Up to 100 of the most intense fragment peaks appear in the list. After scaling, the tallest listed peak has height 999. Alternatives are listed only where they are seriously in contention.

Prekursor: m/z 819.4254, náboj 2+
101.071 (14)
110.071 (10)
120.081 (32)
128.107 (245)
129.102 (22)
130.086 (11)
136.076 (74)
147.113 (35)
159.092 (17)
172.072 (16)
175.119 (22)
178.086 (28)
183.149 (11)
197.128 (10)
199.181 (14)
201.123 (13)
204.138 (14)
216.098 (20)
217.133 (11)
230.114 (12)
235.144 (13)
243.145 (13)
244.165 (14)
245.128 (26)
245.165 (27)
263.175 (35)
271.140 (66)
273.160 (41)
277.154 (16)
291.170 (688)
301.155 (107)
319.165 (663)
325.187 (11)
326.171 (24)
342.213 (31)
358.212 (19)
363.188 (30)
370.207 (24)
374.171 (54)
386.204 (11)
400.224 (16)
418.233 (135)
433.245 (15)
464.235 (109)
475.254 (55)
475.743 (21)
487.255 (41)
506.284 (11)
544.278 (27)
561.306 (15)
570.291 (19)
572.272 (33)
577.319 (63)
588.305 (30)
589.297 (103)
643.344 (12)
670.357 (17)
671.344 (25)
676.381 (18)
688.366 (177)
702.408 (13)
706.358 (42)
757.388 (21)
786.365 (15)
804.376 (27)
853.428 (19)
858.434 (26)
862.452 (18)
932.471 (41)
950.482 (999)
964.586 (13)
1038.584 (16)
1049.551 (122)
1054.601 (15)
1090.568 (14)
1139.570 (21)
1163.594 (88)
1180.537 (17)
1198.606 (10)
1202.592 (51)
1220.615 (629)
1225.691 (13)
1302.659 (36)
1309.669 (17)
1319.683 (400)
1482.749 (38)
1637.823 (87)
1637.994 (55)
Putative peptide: (ac)-IYVGNVPFEITSEK
Confidence: 45%
Close rivals: other, probability 55%
Neutral mass: 1636.836 Da
Peak assignments:
147.113,y1
363.188,y3
464.235,y4
577.319,y5
706.358,y6
853.428,y7
950.482,y8
475.743,y8 2+
1049.551,y9
1163.594,y10
1220.615,y11
1319.683,y12
1482.749,y13
319.165,b2
418.233,b3
475.254,b4
589.297,b5
688.366,b6
129.102,y1-H2O
130.086,y1-NH3
1302.659,y12-NH3
301.155,b2-H2O
400.224,b3-H2O
572.272,b5-NH3
670.357,b6-H2O
671.344,b6-NH3
128.107,a1
291.170,a2
561.306,a5
172.072,internal GN
197.128,internal VP
217.133,internal PF-CO
245.128,internal PF
271.140,internal VGN
370.207,internal VGNV
374.171,internal PFE
487.255,internal PFEI
588.305,internal PFEIT
120.081,imm(F)
136.076,imm(Y)

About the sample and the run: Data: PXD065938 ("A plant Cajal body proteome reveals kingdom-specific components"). Organism: Nicotiana benthamiana. Recorded for this sample: material: leaf nuclear fractions and isolated Cajal bodies; extract: fluorescence-activated sorted nuclei and particles, crosslink reversed; method: label-free, Orbitrap Exploris 480, top20 HCD; pooled peak list. Peptides were generated by digestion with trypsin. Fragment m/z values are singly charged equivalents where a charge could be assigned, and as recorded otherwise.